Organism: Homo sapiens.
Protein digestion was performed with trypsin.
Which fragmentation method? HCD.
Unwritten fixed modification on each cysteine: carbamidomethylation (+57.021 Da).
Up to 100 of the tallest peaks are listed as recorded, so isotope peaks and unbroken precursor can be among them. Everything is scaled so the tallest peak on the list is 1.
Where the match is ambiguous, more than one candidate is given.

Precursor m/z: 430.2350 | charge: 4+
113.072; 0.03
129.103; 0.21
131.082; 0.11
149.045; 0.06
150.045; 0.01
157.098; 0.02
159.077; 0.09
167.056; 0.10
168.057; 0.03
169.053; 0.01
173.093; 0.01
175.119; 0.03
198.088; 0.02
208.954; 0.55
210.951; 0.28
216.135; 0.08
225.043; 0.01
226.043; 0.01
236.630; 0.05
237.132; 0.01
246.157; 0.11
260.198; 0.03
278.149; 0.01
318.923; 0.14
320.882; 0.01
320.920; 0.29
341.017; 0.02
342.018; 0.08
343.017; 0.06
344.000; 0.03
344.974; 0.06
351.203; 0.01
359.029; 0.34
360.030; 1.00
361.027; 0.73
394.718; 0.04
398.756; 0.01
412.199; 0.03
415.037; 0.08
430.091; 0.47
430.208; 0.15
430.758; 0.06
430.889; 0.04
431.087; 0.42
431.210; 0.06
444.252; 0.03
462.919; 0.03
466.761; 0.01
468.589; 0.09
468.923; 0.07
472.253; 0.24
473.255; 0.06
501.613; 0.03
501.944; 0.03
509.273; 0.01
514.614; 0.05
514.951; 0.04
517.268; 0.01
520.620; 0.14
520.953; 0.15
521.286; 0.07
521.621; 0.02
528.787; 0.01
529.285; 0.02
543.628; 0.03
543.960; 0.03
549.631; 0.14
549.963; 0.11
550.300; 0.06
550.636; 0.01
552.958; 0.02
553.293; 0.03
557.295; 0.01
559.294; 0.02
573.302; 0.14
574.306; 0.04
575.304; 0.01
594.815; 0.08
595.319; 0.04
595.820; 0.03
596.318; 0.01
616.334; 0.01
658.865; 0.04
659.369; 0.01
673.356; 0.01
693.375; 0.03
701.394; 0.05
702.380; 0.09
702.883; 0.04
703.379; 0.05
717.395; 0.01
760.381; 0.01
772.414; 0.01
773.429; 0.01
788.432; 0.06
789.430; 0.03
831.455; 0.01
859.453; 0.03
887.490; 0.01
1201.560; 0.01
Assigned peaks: y1 = 175.12, y2 = 246.16, y4 = 472.25, y4²⁺ = 236.63, y5 = 573.30, y6 = 701.39, y6²⁺ = 351.20, y7 = 788.43, y7²⁺ = 394.72, y8 = 887.49, y8²⁺ = 444.25, y10²⁺ = 559.29, y11²⁺ = 594.82, y12²⁺ = 658.87, y13³⁺ = 468.59, y14³⁺ = 501.61, y15³⁺ = 520.62, y16³⁺ = 549.63, b2 = 159.08, b8 = 702.38, y5-H2O²⁺ = 278.15, y13-H2O²⁺ = 693.38, b3-H2O = 198.09, a2 = 131.08, y4²⁺ iso1 = 237.13, y13³⁺ iso1 = 468.92, y4 iso1 = 473.26, y14³⁺ iso1 = 501.94, y15³⁺ iso1 = 520.95, y15³⁺ iso2 = 521.29, y15³⁺ iso3 = 521.62, y16³⁺ iso1 = 549.96, y16³⁺ iso2 = 550.30, y16³⁺ iso3 = 550.64, y5 iso1 = 574.31, y5 iso2 = 575.30, y11²⁺ iso1 = 595.32, y11²⁺ iso2 = 595.82, y11²⁺ iso3 = 596.32, y12²⁺ iso1 = 659.37, b8 iso1 = 703.38, y7 iso1 = 789.43
Interpretation: ASGVSKATEVSKTPEAR, almost certain
Matched intensity: 29%
Backbone bonds with an ion: 15 of 16
Neutral mass: 1716.911 Da
Order not shown by the fragments: P14-E15